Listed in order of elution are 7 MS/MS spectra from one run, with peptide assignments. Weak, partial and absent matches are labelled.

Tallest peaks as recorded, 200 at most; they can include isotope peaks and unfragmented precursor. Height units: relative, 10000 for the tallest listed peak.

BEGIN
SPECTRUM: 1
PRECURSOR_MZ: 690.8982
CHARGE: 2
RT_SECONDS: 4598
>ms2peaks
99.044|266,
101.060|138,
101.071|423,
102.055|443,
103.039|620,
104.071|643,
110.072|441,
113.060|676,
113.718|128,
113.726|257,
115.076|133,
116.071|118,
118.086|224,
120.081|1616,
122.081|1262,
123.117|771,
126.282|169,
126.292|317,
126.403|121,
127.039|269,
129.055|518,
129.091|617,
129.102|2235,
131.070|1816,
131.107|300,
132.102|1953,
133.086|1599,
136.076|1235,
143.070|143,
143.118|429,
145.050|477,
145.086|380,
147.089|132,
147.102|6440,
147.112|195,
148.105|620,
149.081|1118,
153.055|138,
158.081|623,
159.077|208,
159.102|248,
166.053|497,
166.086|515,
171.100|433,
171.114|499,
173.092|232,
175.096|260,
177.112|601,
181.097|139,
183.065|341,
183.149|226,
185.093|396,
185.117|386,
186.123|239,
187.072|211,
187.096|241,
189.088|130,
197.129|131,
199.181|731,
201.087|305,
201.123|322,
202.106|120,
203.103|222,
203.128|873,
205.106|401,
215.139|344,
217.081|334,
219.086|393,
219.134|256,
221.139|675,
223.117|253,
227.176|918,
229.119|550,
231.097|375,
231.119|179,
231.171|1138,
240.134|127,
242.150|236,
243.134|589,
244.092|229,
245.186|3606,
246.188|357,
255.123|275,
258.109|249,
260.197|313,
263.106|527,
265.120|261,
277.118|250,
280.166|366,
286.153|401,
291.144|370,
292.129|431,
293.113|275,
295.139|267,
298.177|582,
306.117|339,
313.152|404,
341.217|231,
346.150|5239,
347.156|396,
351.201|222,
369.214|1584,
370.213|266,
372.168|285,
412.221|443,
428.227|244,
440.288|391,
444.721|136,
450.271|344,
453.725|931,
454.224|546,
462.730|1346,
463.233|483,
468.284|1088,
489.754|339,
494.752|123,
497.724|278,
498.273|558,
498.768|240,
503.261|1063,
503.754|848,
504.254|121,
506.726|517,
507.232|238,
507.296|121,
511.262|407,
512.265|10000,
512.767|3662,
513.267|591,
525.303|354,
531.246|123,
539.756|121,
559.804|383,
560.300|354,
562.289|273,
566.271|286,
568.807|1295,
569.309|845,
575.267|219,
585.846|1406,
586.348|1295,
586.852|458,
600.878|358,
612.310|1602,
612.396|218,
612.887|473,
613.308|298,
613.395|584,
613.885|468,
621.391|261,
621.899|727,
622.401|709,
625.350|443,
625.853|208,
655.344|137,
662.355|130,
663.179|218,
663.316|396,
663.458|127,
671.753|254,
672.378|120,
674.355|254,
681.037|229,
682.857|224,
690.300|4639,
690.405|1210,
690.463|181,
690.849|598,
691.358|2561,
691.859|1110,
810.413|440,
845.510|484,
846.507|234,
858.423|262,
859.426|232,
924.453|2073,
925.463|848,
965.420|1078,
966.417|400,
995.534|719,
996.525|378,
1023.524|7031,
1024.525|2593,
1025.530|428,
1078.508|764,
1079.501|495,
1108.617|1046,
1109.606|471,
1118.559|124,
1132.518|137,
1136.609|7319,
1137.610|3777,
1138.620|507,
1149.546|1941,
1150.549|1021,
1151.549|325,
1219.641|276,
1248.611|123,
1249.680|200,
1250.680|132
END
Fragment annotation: 132.102 y1, 245.186 y2, 286.153 b2, 511.262 b4, 612.310 b5, 810.413 b7, 924.453 b8, 462.730 b8++, 1023.524 b9, 512.265 b9++, 1136.609 b10, 568.807 b10++, 1249.680 b11, 625.350 b11++, 227.176 y2-H2O, 453.725 b8-H2O++, 503.261 b9-H2O++, 503.754 b9-NH3++, 559.804 b10-H2O++, 995.534 a9, 1108.617 a10, 295.139 int(PTN-H2O), 313.152 int(PTN), 412.221 int(PTNV), 440.288 int(NVII), 525.303 int(PTNVI), 101.071 Imm-Q, 102.055 Imm-E, 246.188 y2 isotope, 454.224 b8-H2O++ isotope, 463.233 b8++ isotope, 504.254 b9-NH3++ isotope, 512.767 b9++ isotope, 513.267 b9++ 2nd isotope, 569.309 b10++ isotope, 613.308 b5 isotope, 625.853 b11++ isotope, 925.463 b8 isotope, 1024.525 b9 isotope, 1025.530 b9 2nd isotope, 1137.610 b10 isotope, 1138.620 b10 2nd isotope, 1250.680 b11 isotope
Assignment: REPQTPTNVIIL, 0.98
Precursor neutral mass: 1379.782 Da

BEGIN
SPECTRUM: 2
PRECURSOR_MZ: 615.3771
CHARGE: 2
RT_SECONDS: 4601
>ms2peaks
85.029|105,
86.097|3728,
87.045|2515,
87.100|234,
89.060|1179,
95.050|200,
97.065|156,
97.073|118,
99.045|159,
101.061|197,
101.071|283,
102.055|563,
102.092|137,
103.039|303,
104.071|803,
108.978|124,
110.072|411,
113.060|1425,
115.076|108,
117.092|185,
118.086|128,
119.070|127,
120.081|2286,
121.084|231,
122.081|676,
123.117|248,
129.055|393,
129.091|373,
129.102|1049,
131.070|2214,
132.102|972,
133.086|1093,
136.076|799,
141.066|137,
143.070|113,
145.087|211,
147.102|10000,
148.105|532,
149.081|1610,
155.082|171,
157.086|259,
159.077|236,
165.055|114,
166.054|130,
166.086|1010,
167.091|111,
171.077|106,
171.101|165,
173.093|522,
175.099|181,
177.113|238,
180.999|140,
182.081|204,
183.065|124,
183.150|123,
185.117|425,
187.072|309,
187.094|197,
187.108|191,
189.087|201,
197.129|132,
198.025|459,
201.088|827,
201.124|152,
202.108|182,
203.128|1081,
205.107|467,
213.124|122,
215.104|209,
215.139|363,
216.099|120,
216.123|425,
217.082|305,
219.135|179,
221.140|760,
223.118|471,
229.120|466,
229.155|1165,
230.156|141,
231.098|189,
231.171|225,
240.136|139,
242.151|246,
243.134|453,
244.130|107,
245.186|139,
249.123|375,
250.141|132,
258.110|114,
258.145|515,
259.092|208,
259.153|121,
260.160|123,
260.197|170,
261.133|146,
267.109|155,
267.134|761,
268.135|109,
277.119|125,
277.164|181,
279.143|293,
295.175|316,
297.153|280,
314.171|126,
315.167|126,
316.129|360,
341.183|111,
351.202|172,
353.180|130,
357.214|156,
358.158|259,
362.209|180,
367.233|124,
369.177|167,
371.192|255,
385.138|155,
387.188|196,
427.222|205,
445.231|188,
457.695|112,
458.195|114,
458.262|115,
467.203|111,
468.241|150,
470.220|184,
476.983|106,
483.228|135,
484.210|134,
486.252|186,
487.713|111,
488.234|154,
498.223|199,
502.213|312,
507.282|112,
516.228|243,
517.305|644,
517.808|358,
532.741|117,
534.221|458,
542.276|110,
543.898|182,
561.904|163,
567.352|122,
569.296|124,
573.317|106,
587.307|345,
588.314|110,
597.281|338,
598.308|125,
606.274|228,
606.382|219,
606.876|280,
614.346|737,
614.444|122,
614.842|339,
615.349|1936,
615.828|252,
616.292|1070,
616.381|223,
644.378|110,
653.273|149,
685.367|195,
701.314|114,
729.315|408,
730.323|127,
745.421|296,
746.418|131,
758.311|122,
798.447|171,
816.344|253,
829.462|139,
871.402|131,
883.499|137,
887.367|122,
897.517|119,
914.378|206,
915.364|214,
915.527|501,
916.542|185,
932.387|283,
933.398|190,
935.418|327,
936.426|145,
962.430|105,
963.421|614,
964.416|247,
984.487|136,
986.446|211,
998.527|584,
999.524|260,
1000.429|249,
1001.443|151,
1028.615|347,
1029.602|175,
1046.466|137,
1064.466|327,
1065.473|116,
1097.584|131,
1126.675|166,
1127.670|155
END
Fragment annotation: -
Assignment: unidentified
Precursor neutral mass: 1228.740 Da

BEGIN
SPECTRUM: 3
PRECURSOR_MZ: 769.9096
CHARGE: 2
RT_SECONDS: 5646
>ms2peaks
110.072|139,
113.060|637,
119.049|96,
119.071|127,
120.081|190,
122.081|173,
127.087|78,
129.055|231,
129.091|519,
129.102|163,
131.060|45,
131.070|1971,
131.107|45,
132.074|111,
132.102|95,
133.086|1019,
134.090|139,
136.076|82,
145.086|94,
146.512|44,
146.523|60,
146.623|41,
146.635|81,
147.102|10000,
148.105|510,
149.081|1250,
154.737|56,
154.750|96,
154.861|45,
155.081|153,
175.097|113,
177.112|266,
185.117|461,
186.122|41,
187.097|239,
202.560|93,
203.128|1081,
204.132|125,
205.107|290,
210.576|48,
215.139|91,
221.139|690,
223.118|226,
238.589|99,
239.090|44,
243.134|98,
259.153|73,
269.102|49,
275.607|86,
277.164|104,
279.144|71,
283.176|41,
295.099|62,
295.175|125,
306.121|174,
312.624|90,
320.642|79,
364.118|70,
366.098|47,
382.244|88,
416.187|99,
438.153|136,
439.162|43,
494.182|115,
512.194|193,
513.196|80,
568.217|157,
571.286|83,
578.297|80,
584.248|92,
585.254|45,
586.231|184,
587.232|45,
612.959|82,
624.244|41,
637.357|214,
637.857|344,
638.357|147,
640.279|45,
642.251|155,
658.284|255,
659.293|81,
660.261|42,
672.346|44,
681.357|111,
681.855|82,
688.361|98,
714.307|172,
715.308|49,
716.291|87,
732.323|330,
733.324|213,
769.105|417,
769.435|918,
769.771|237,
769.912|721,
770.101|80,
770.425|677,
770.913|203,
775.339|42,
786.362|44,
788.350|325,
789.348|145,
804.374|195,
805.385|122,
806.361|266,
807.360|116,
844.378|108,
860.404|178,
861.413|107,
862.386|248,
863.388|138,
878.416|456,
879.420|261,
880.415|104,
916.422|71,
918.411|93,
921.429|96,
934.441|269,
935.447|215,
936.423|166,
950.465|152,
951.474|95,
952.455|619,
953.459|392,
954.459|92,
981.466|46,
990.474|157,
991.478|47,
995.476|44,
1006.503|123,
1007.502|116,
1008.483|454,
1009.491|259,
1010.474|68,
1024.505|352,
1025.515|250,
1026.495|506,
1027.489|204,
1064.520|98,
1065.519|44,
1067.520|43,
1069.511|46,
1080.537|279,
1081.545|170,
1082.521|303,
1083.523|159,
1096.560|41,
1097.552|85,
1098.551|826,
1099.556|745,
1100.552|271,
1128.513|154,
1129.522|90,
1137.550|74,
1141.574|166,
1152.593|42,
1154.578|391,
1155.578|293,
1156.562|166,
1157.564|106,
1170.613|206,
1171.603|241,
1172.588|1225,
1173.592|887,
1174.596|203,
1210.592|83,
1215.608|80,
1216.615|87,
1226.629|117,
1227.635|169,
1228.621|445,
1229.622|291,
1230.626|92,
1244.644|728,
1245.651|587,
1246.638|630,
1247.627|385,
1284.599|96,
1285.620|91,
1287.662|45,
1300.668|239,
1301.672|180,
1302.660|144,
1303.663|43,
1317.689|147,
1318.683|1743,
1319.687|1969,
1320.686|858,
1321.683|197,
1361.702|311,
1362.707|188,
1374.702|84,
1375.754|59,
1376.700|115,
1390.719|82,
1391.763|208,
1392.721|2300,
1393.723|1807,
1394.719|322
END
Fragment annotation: -
Assignment: no reliable match
Precursor neutral mass: 1537.805 Da

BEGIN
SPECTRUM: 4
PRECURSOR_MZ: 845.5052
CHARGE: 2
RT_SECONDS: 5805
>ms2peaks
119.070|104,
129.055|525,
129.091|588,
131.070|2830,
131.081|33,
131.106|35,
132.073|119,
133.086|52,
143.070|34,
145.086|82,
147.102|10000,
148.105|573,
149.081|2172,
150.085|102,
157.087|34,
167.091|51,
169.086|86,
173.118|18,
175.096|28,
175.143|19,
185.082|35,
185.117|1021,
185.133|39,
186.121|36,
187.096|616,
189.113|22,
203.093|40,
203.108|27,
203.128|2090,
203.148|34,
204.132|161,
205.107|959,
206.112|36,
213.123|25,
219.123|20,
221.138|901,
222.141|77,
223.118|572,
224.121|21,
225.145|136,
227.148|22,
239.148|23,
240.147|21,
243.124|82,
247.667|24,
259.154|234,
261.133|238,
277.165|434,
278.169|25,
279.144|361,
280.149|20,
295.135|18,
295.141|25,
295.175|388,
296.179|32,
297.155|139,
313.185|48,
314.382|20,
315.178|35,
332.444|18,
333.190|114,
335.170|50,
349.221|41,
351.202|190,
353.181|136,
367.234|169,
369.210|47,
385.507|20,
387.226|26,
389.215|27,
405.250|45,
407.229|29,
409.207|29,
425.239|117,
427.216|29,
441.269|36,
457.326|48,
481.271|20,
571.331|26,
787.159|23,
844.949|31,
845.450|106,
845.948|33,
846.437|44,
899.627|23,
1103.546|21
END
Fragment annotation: -
Assignment: unassigned
Precursor neutral mass: 1688.996 Da

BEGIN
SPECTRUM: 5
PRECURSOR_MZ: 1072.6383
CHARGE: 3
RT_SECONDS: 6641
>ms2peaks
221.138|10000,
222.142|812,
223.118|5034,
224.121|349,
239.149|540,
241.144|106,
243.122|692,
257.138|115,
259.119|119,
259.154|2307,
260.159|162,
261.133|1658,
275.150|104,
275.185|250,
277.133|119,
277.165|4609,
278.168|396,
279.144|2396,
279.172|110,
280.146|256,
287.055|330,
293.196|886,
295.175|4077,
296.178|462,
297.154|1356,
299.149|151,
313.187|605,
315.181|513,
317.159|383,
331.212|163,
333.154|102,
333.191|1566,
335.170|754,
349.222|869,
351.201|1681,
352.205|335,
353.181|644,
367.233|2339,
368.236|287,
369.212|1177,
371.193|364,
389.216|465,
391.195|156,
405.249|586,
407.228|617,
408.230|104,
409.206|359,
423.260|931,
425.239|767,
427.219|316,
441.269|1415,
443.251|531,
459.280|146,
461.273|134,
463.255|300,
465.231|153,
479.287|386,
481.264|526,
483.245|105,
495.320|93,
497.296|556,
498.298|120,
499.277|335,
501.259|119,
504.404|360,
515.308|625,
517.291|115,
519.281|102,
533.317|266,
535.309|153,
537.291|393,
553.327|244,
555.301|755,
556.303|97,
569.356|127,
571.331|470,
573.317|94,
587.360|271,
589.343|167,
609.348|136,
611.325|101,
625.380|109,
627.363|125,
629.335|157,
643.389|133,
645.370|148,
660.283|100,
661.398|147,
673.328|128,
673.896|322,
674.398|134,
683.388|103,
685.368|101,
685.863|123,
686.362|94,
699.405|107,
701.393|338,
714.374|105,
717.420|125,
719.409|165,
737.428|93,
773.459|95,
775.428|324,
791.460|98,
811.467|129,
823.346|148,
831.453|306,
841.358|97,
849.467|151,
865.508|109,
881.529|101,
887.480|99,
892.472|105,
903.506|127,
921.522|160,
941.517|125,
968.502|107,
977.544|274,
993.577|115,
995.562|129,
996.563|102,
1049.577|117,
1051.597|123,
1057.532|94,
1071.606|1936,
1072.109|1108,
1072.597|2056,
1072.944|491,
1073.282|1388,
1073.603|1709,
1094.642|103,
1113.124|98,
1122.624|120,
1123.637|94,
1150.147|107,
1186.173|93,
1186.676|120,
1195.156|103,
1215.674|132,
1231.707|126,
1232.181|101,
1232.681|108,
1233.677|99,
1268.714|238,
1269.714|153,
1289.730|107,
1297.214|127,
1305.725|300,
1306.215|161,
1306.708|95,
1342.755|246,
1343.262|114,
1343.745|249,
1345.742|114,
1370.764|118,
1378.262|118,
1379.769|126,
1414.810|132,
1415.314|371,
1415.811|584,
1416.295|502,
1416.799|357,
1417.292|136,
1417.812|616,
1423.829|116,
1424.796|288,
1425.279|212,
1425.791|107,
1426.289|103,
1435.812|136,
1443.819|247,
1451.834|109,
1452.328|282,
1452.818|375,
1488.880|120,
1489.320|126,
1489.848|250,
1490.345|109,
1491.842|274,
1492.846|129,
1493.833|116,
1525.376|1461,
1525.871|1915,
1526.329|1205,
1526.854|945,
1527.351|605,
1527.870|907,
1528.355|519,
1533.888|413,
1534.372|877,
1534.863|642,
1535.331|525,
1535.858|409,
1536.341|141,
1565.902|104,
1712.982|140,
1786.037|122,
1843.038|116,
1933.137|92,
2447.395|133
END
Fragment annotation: -
Assignment: unidentified
Precursor neutral mass: 3214.893 Da

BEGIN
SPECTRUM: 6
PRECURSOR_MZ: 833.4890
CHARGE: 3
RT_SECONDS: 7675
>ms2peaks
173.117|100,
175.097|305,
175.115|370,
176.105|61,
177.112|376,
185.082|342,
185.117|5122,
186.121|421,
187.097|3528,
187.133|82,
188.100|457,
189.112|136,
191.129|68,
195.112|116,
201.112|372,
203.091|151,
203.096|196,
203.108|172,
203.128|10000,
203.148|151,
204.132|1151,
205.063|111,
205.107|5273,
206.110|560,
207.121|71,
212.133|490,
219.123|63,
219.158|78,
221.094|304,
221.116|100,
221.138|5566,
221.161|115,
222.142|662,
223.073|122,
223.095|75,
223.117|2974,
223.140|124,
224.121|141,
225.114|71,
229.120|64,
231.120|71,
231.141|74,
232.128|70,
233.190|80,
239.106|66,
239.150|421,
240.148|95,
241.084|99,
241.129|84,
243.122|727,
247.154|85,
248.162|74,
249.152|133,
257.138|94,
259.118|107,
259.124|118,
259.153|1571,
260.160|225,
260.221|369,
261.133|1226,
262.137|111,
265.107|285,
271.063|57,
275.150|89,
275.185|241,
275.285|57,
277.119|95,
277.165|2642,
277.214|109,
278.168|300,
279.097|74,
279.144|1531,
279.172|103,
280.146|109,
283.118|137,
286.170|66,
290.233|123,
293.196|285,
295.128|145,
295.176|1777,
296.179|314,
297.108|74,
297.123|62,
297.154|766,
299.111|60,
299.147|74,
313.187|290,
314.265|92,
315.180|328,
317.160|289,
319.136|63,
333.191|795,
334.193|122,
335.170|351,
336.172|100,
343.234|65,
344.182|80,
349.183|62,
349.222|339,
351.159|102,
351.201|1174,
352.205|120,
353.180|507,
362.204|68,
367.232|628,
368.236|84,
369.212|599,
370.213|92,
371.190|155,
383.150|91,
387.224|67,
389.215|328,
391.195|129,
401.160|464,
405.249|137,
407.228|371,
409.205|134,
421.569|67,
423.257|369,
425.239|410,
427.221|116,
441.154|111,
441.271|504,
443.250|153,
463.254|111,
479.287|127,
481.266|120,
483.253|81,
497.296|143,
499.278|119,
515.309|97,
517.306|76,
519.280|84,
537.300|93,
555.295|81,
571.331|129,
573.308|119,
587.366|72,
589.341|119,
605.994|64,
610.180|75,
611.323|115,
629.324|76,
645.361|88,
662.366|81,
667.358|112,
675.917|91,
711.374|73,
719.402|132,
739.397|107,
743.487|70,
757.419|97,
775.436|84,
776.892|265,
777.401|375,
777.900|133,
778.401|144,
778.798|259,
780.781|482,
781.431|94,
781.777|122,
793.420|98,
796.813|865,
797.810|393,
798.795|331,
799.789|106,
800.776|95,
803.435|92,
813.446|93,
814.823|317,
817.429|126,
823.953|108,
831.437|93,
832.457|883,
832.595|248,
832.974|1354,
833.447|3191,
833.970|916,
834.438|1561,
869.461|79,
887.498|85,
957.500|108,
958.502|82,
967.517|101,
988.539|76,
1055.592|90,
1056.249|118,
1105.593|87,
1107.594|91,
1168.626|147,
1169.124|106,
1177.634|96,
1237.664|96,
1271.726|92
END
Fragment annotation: -
Assignment: no confident match
Precursor neutral mass: 2497.445 Da

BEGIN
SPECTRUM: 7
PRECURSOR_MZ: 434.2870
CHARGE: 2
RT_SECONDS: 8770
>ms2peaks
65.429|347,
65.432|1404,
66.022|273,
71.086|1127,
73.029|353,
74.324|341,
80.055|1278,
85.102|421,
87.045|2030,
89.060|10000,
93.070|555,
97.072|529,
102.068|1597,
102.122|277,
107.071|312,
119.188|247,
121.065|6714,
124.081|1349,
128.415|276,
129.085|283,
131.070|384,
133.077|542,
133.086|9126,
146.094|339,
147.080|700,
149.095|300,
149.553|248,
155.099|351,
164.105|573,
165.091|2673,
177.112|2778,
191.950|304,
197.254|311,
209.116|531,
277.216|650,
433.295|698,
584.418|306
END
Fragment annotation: -
Assignment: unidentified
Precursor neutral mass: 866.559 Da

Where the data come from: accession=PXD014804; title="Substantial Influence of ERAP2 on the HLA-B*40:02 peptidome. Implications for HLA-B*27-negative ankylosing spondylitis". Material from Homo sapiens was analysed. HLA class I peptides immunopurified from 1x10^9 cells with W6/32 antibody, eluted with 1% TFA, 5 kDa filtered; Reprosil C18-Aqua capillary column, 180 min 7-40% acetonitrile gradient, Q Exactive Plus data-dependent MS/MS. Experimental condition: strain: HMy2.C1R transfected with HLA-B*40:02; material: B lymphoblastoid cells; extract: HLA class I-bound peptides (W6/32 immunoaffinity, acid elution). The peptides were analyzed without enzymatic digestion. Fragmentation was carried out by HCD.